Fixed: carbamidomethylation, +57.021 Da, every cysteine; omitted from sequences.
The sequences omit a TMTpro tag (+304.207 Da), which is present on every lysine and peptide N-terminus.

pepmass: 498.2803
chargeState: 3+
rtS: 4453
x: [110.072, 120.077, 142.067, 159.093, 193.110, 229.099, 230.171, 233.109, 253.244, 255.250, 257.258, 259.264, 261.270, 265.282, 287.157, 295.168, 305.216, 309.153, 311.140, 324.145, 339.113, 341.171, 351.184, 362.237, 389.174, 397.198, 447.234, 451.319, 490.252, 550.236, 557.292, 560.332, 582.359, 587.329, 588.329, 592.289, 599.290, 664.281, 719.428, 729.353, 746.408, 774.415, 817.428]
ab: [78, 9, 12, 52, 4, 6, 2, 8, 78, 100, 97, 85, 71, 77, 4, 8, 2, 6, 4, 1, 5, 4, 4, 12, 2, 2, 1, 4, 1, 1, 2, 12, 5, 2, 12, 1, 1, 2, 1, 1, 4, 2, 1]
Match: GPEWHMK
Probability correct: 95%
Other possibilities: none close
Theoretical neutral mass: 1491.8154 Da
Explained intensity: 23%
Measured neutral mass: 1491.819 Da
Peak assignments: 110.07 immonium H | 159.09 immonium W | 588.33 b3 | 362.24 b1 | 560.33 a3 | 582.36 y2 | 451.32 y1 | 305.22 whole tag | 774.42 b4 | 557.29 y6-H2O²⁺ | 719.43 y3 | 447.23 b5-H2O²⁺

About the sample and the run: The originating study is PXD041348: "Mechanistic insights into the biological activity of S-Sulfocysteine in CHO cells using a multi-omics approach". Organism(s): Cricetulus griseus. Sample details: run type: fraction series; strain: CHO-K1 GS; material: cells; extract: tryptic peptides, high pH reversed-phase fraction; fraction: fraction 3. Digest: trypsin. Instrument | timsTOF Pro.